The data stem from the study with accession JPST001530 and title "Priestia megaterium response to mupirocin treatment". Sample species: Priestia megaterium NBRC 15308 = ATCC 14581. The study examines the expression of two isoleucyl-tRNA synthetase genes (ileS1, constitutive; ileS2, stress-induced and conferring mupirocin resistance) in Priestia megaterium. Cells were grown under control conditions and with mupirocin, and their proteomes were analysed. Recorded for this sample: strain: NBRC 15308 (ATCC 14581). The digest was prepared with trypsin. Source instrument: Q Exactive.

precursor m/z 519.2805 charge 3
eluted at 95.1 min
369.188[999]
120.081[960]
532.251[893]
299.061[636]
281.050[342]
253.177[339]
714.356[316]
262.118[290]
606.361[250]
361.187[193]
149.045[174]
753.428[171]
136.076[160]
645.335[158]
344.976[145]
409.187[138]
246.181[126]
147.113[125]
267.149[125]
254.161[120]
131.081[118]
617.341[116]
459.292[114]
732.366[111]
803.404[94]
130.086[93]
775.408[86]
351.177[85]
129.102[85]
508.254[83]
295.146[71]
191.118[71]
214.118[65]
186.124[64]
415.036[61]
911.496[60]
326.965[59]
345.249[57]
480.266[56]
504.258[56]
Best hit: RPDYISAFFNVVK
Probability correct: 0.99
PTMs: none
Formula: C74H110N18O19
Monoisotopic mass: 1554.8195 Da
Precursor error: +0.1 ppm
Explained intensity: 76%
Backbone bonds with an ion: 11 of 12
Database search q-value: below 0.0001
Protein: Superoxide dismutase (sodA, A0A0B6ALC7)
Location: 178-190
Organism: Priestia megaterium
Residues whose order the peaks leave open: R1-P2
Matched peaks: 369.188 = b3 | 120.081 = immonium F | 532.251 = b4 | 714.356 = b6-H2O | 262.118 = internal FN | 606.361 = y5 | 361.187 = internal FNV | 753.428 = y6 | 136.076 = immonium Y | 645.335 = b5 | 409.187 = internal FFN | 246.181 = y2 | 147.113 = y1 | 267.149 = internal FF-CO | 254.161 = b2 | 617.341 = a5 | 459.292 = y4 | 732.366 = b6 | 803.404 = b7 | 130.086 = y1-NH3 | 775.408 = a7 | 351.177 = b3-H2O | 129.102 = y1-H2O | 508.254 = internal FFNV | 295.146 = internal FF | 214.118 = internal NV | 186.124 = internal NV-CO | 911.496 = y8 | 345.249 = y3 | 504.258 = a4